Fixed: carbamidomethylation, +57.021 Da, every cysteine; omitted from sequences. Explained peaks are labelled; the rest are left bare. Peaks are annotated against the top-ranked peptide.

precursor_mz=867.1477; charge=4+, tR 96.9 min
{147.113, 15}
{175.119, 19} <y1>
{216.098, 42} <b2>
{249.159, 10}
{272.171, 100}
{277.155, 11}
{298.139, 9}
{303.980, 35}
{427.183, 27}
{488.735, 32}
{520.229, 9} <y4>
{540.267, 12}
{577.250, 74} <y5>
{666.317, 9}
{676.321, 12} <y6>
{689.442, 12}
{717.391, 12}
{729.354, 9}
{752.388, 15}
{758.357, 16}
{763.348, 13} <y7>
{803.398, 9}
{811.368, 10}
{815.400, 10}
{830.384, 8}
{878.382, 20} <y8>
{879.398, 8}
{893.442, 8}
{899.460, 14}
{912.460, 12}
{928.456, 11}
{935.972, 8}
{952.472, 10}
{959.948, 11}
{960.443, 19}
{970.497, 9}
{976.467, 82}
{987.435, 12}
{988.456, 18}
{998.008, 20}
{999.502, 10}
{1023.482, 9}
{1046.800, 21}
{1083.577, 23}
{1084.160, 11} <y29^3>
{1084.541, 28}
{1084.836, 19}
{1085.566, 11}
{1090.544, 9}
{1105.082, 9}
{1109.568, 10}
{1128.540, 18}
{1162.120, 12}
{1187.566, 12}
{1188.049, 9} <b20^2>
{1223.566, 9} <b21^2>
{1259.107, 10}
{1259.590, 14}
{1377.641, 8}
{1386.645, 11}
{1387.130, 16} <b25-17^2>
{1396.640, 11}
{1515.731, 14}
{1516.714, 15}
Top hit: SQLEAVFLRDWDSPYSHDLDAAADSVGNACR [0.90]
Formula: C148H221N43O52S; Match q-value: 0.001; Source protein: 5'-3' exonuclease PLD3 (PLD3, Q2KJJ8); Precursor neutral mass: 3464.562 Da; Residues the ladder does not order: S1-Q2, L3-D20, N28-C30
Another precursor seems to contribute: LGPDGAAFLQIPAEEIPAYM[+15.9949]SVHR (3+), giving 729.354 -> b8 | 970.497 -> b10 | 976.467 -> y8 | 1083.577 -> b11 | 1515.731 -> y13

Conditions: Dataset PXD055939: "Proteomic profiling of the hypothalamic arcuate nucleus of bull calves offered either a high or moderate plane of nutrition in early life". The sample under study is from Bos taurus. The sample: material: hypothalamic arcuate nucleus. The protein sample was treated with trypsin for digestion. Instrument and fragmentation method: Q Exactive HF, HCD.